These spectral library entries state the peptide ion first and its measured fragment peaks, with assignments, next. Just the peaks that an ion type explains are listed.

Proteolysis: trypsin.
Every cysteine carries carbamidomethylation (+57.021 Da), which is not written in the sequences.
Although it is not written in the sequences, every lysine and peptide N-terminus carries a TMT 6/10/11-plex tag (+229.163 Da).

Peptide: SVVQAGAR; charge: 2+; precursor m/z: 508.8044
112.085	9	immonium R-NH3
158.091	100	y1-NH3
172.107	9	internal-QA-CO
175.118	91	y1
200.101	27	internal-QA
228.134	9	internal-VQ
230.169	22	intact tag
289.203	7	a1
303.177	11	y3
317.198	28	b1
357.183	16	y4-NH3
388.273	12	a2
416.270	68	b2
502.271	14	y5
515.336	69	b3
584.313	6	y6-NH3
601.342	24	y6
643.396	80	b4
686.439	7	a5
700.404	31	y7
714.430	25	b5
754.428	16	b6-NH3
771.454	30	b6
Chance of being right: 0.99

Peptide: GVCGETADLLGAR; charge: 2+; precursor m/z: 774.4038
158.092	18	y1-NH3
175.118	100	y1
230.170	45	intact tag
358.259	9	a2
386.256	14	b2
416.258	11	y4
529.341	98	y5
546.285	14	b3
765.401	12	p-H2O²⁺
816.458	14	y8
904.439	17	b7
1002.512	15	y10
1019.459	34	b8
Chance of being right: 0.99

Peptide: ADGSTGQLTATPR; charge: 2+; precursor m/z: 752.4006
175.118	35	y1
230.169	100	intact tag
255.145	93	y2-NH3
272.171	34	y2
273.210	12	a1
301.206	27	b1
416.233	23	b2
545.304	6	y5
718.357	12	b6
743.395	23	p-H2O²⁺
743.896	27	p-NH3²⁺
818.417	6	a7
846.412	15	b7
1060.547	9	b9
1232.623	6	b11
Chance of being right: 0.99